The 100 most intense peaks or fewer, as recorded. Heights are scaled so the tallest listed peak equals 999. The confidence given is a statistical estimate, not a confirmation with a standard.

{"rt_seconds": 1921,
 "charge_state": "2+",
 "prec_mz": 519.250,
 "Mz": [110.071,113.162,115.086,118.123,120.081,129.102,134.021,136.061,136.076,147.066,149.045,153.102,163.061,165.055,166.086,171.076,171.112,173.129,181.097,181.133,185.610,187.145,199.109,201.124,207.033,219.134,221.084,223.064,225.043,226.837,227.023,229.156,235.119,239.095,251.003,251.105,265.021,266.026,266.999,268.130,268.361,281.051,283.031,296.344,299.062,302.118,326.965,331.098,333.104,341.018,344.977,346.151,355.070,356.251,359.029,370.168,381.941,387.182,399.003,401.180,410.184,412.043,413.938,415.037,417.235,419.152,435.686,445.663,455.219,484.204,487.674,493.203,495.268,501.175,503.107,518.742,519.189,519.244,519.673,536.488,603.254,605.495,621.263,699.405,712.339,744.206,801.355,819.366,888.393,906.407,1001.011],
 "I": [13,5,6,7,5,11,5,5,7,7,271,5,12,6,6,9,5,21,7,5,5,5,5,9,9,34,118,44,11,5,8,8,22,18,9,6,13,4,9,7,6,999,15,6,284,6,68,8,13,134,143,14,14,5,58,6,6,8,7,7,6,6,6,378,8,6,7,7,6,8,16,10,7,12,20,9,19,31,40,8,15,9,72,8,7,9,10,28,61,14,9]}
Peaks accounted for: immonium H (110.071), y(2)-H2O (201.124), y(2) (219.134), b(2) (235.119), b(3)-H2O (346.151), b(7)-H2O++ (401.180), b(7)++ (410.184), y(4) (417.235), b(4) (493.203), b(5)-H2O (603.254), b(5) (621.263), b(7)-H2O (801.355), b(7) (819.366), b(8)-H2O (888.393), b(8) (906.407)
Assignment: HPEEQPTSI - probable, 90%
Calculated monoisotopic mass: 1036.4825 Da
Bond coverage: 5 of 8
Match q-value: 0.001
Protein match: Melanophilin (MLPH, Q9BV36)
Protein positions: 257-265
Species: Homo sapiens
Precursor neutral mass: 1036.485 Da

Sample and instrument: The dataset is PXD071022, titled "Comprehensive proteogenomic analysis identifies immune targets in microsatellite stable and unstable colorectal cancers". Source organism: Homo sapiens. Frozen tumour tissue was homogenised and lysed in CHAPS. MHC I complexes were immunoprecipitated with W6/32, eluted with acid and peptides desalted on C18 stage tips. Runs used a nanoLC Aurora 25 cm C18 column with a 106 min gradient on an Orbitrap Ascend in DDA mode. Conditions of this sample: material: primary tumor tissue (rectum); clinical group: rectum adenocarcinoma; extract: HLA class I peptides (W6/32 immunoprecipitation). Digestion: none; peptides measured without protease treatment. Analysis was carried out on Orbitrap Ascend.